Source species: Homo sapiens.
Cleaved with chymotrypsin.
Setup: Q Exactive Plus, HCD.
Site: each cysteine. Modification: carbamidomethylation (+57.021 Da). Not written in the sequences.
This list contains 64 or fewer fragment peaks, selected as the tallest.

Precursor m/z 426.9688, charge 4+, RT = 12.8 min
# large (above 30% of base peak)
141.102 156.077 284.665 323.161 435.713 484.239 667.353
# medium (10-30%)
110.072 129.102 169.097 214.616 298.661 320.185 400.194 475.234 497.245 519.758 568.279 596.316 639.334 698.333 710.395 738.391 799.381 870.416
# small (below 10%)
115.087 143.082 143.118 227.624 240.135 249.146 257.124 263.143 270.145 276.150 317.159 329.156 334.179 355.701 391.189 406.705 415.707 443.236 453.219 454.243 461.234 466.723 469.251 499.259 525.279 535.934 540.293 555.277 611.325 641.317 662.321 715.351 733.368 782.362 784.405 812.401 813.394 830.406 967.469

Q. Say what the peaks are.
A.
mz,ion
484.239,y9(2+)
667.353,b7
156.077,y1
323.161,y9(3+)
435.713,y8(2+)
141.102,PA-28 internal
799.381,y7
169.097,PA internal
400.194,y7(2+)
596.316,b6
110.072,immonium H
870.416,y8
475.234,y9-18(2+)
698.333,y6
738.391,b8
129.102,a2
710.395,a8
298.661,b6(2+)
214.616,b4(2+)
519.758,y10(2+)
115.087,AA-28 internal
525.279,b5
329.156,GRD internal
334.179,b7(2+)
263.143,b5(2+)
967.469,y9
641.317,y5
240.135,PAA internal
555.277,y11(2+)
270.145,PAT internal
535.934,y16(3+)
143.082,AA internal
391.189,y7-18(2+)
257.124,y2

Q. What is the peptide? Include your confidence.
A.
1. VGRDPAAAPATGNRNTH (0.99)